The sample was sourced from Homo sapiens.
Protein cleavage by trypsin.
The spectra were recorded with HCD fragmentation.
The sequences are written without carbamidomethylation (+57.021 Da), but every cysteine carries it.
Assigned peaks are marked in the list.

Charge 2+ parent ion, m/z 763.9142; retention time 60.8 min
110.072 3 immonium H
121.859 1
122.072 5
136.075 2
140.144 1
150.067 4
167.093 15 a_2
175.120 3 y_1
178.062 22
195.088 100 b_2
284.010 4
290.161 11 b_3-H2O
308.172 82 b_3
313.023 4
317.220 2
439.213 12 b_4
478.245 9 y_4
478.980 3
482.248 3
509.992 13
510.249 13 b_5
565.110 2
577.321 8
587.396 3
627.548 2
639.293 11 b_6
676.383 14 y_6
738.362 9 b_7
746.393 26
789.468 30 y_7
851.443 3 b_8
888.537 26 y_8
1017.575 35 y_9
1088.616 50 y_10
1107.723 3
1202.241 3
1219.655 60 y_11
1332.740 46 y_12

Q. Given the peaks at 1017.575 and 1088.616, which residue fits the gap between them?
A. The interval measures 71.041 and matches alanine (A), residue mass 71.037.

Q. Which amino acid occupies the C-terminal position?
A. R = arginine.

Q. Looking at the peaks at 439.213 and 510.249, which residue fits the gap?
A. Taking the difference yields 71.036, in agreement with alanine (A), residue mass 71.037.

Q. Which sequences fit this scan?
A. GHLMAEVIVVATMR
Certainty: 99%

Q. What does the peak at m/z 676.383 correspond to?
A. The peak at m/z 676.383 is assigned to y_6, which represents the last 6 residues (VVATMR), charge 1+.